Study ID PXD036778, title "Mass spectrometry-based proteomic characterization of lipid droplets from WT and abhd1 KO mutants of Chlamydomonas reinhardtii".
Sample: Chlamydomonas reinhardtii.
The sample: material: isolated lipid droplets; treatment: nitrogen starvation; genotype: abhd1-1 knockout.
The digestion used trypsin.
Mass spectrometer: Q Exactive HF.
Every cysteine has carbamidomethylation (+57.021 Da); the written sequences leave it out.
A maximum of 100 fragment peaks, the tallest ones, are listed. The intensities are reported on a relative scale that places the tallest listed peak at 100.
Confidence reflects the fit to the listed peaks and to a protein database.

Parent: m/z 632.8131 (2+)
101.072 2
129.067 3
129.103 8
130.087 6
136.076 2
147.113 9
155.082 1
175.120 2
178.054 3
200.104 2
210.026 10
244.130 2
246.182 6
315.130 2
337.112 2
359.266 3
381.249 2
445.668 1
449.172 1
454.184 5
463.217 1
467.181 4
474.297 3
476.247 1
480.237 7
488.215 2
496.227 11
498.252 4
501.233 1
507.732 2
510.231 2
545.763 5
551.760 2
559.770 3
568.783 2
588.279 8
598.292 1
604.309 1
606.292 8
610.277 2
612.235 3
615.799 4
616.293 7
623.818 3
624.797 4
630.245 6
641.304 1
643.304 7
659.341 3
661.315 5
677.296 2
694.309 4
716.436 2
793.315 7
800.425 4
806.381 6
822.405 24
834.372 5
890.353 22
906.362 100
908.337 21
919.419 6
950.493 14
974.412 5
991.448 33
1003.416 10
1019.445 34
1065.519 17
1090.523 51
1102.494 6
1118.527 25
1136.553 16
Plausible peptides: {"GAADKYYDLVK with a sodium ion in place of a proton (+21.982 Da); the site is not settled": "probable"}
From protein: Uncharacterized protein (CHLRE_09g405500v5, A0A2K3DF70); Taxon: Chlamydomonas reinhardtii
Ion assignments: 147.113 is y1, 246.182 is y2, 359.266 is y3, 659.341 is y5, 822.405 is y6, 950.493 is y7, 1065.519 is y8, 1136.553 is y9, 568.783 is y9++, 604.309 is y10++, 129.067 is b2, 200.104 is b3, 315.130 is b4, 606.292 is b6, 906.362 is b8, 1019.445 is b9, 510.231 is b9++, 1118.527 is b10, 559.770 is b10++, 129.103 is y1-H2O, 130.087 is y1-NH3, 588.279 is b6-H2O, 101.072 is a2, 991.448 is a9, 1090.523 is a10, 623.818 is precursor-H2O++, 244.130 is int(DK), 136.076 is imm. Y